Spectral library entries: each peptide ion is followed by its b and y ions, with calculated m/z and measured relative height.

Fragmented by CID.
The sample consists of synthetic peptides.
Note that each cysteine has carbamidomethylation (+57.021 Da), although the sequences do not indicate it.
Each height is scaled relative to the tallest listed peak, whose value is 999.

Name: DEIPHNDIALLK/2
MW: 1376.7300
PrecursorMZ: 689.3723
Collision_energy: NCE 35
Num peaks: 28
245.077 69 b2
260.197 11 y2
358.161 20 b3
373.281 7 y3
411.175 1 b7^2
444.318 14 y4
455.214 3 b4
462.269 128 y8^2
467.717 94 b8^2
503.235 5 b9^2
510.795 999 y9^2
557.402 46 y5
559.777 11 b10^2
567.338 128 y10^2
592.273 12 b5
616.320 3 b11^2
631.859 53 y11^2
672.429 20 y6
706.315 5 b6
786.472 91 y7
821.342 28 b7
923.531 44 y8
934.427 13 b8
1005.464 18 b9
1020.584 461 y9
1118.548 38 b10
1133.668 4 y10
1231.632 36 b11

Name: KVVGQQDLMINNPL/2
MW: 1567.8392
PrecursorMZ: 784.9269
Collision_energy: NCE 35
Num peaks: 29
228.171 19 b2
229.155 253 y2
327.239 70 b3
343.198 138 y3
384.261 18 b4
457.241 170 y4
500.268 15 b9^2
512.319 61 b5
556.810 31 b10^2
570.325 261 y5
613.832 51 b11^2
640.378 124 b6
670.853 426 b12^2
701.365 280 y6
719.380 280 b13^2
755.405 100 b7
814.449 59 y7
868.489 408 b8
929.476 50 y8
999.529 631 b9
1057.535 75 y9
1112.613 656 b10
1185.593 16 y10
1226.656 347 b11
1242.615 149 y11
1340.699 999 b12
1341.683 536 y12
1437.752 1 b13
1440.752 1 y13

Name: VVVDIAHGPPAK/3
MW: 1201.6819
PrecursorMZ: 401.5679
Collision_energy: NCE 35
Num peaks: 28
109.579 1 y2^2
147.113 2 y1
158.105 1 y3^2
199.144 80 b2
218.150 1 y2
235.142 1 y5^2
298.213 5 b3
303.672 9 y6^2
315.203 1 y3
339.190 3 y7^2
395.732 17 y8^2
396.224 1 b8^2
412.255 5 y4
413.239 3 b4
444.751 1 b9^2
453.246 43 y9^2
469.277 7 y5
493.277 4 b10^2
502.780 999 y10^2
526.324 1 b5
528.795 1 b11^2
552.314 85 y11^2
597.361 1 b6
606.336 3 y6
677.373 2 y7
790.457 1 y8
791.441 1 b8
905.484 1 y9

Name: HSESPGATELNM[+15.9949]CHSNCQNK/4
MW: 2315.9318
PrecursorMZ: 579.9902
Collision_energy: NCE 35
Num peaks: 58
195.111 3 y3^2
221.090 1 b4^2
225.098 18 b2
261.156 7 y2
269.616 10 b5^2
275.126 3 y4^2
296.464 2 y7^3
298.127 26 b6^2
332.148 4 y5^2
333.646 77 b7^2
354.141 13 b3
375.664 189 y6^2
384.170 137 b8^2
389.214 7 y3
398.820 7 y9^3
436.834 5 y10^3
441.173 120 b4
444.193 18 y7^2
448.691 147 b9^2
474.529 89 y11^3
505.233 181 b10^2
517.543 97 y12^3
523.214 21 b14^3
524.208 87 y8^2
549.245 50 y4
551.226 374 y13^3
562.254 105 b11^2
595.247 130 b6
597.726 61 y9^2
635.772 44 b12^2
643.582 29 b17^3
654.748 632 y10^2
655.273 632 y17^3
663.288 11 y5
666.284 189 b7
698.288 12 y18^3
711.290 999 y11^2
715.787 22 b13^2
724.283 24 b19^3
727.298 9 y19^3
750.320 28 y6
767.332 85 b8
775.811 383 y12^2
784.317 10 b14^2
827.833 66 b15^2
861.853 6 y14^2
887.379 6 y7
890.364 21 y15^2
896.374 89 b9
938.890 1 y16^2
964.870 3 b17^2
982.406 4 y17^2
1009.458 2 b10
1028.899 1 b18^2
1047.409 1 y8
1090.444 1 y19^2
1194.445 1 y9
1550.615 1 y12

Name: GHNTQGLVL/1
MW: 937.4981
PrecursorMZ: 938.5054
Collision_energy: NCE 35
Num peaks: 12
309.131 8 b3
344.254 2 y3
401.276 6 y4
410.178 18 b4
529.334 8 y5
538.237 66 b5
595.258 58 b6
630.382 18 y6
708.342 397 b7
744.425 27 y7
807.411 999 b8
881.484 4 y8

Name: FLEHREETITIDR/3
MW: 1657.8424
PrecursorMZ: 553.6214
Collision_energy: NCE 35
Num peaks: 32
175.119 96 y1
202.119 2 y3^2
261.160 166 b2
290.146 26 y2
309.184 21 y5^2
342.185 50 b5^2
359.708 6 y6^2
390.202 52 b3
403.230 92 y3
406.706 90 b6^2
424.230 40 y7^2
471.227 308 b7^2
488.751 50 y8^2
504.278 771 y4
521.751 243 b8^2
527.261 107 b4
566.801 169 y9^2
578.293 125 b9^2
617.362 152 y5
635.331 771 y10^2
683.362 60 b5
685.359 40 b11^2
699.852 999 y11^2
718.409 133 y6
742.873 264 b12^2
756.394 150 y12^2
812.405 8 b6
847.452 51 y7
941.448 25 b7
976.495 26 y8
1042.495 14 b8
1155.579 25 b9

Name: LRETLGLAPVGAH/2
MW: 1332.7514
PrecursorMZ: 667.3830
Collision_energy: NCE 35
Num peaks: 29
227.114 36 y2
270.192 28 b2
284.135 144 y3
361.203 3 y8^2
383.204 45 y4
392.240 1 b7^2
399.235 24 b3
427.758 7 b8^2
468.269 6 y10^2
476.285 7 b9^2
480.257 601 y5
500.283 23 b4
551.294 283 y6
554.330 81 b11^2
589.848 62 b12^2
610.841 22 y12^2
613.367 94 b5
670.388 5 b6
721.399 93 y8
783.472 335 b7
834.483 33 y9
854.509 999 b8
935.531 38 y10
951.562 26 b9
1050.631 302 b10
1064.573 44 y11
1107.652 114 b11
1178.689 874 b12
1220.675 1 y12

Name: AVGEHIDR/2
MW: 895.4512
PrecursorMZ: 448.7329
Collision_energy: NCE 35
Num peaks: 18
171.113 80 b2
175.119 67 y1
228.134 23 b3
270.648 74 y4^2
290.146 87 y2
304.164 1 b6^2
335.169 20 y5^2
357.177 38 b4
363.680 999 y6^2
403.230 101 y3
413.214 164 y7^2
494.236 44 b5
540.289 264 y4
607.320 45 b6
669.331 31 y5
722.347 113 b7
726.353 591 y6
825.421 5 y7

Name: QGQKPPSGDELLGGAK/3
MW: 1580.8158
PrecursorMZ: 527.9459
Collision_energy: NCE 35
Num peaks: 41
186.087 5 b2
218.150 3 y2
223.142 7 y5^2
270.150 6 b5^2
275.171 6 y3
279.684 8 y6^2
314.146 4 b3
332.193 52 y4
344.205 13 y7^2
362.193 6 b7^2
390.704 7 b8^2
401.719 12 y8^2
430.230 12 y9^2
442.241 22 b4
445.277 65 y5
448.217 8 b9^2
473.746 15 y10^2
512.738 40 b10^2
522.272 999 y11^2
539.294 6 b5
558.361 40 y6
569.280 10 b11^2
570.798 117 y12^2
625.822 29 b12^2
634.846 100 y13^2
636.346 14 b6
654.333 10 b13^2
687.404 47 y7
698.875 21 y14^2
718.362 11 b15^2
723.378 4 b7
727.386 21 y15^2
780.400 3 b8
802.430 11 y8
859.452 11 y9
895.427 2 b9
946.484 6 y10
1024.469 1 b10
1043.537 2 y11
1137.553 1 b11
1140.589 2 y12

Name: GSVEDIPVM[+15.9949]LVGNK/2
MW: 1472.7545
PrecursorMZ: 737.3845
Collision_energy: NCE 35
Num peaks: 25
244.129 25 b3
261.156 41 y2
318.177 132 y3
373.172 63 b4
388.720 25 y7^2
417.246 82 y4
437.247 63 y8^2
488.199 82 b5
530.330 100 y5
551.302 67 y10^2
601.283 383 b6
615.824 135 y11^2
665.358 71 y12^2
708.874 114 y13^2
776.433 68 y7
797.404 67 b8
873.486 999 y8
944.439 187 b9
986.570 113 y9
1057.523 121 b10
1101.597 174 y10
1156.592 184 b11
1213.613 29 b12
1230.640 71 y11
1327.656 74 b13

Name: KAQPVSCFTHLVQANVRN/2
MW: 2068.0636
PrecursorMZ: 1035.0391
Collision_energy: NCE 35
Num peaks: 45
289.162 9 y2
328.198 110 b3
388.230 21 y3
425.251 8 b4
502.273 87 y4
510.253 29 b9^2
524.319 132 b5
573.310 308 y5
576.318 82 y10^2
578.782 46 b10^2
611.351 50 b6
635.324 19 b11^2
701.369 539 y6
729.867 86 y12^2
748.888 46 b13^2
771.382 235 b7
773.383 272 y13^2
784.406 97 b14^2
800.437 616 y7
822.917 34 y14^2
841.428 91 b15^2
871.444 529 y15^2
890.962 35 b16^2
913.521 441 y8
918.450 362 b8
935.473 79 y16^2
969.012 574 b17^2
970.992 999 y17^2
1019.498 200 b9
1050.580 380 y9
1151.628 339 y10
1156.557 244 b10
1269.641 285 b11
1298.696 180 y11
1368.709 520 b12
1458.727 172 y12
1496.768 191 b13
1545.759 450 y13
1567.805 113 b14
1644.828 40 y14
1681.848 35 b15
1741.880 665 y15
1780.916 32 b16
1869.939 29 y16
1940.976 10 y17

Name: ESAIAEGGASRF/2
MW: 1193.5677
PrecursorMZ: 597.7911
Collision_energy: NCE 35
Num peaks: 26
166.086 1 y1
217.082 11 b2
288.119 118 b3
322.187 107 y2
397.693 13 y8^2
401.203 157 b4
409.219 236 y3
454.235 362 y9^2
472.240 112 b5
480.257 138 y4
489.754 43 y10^2
515.252 702 b11^2
533.270 8 y11^2
537.278 222 y5
594.299 27 y6
601.283 4 b6
658.304 58 b7
715.326 32 b8
723.342 598 y7
786.363 78 b9
794.379 999 y8
873.395 48 b10
907.463 115 y9
978.500 44 y10
1029.496 77 b11
1065.532 2 y11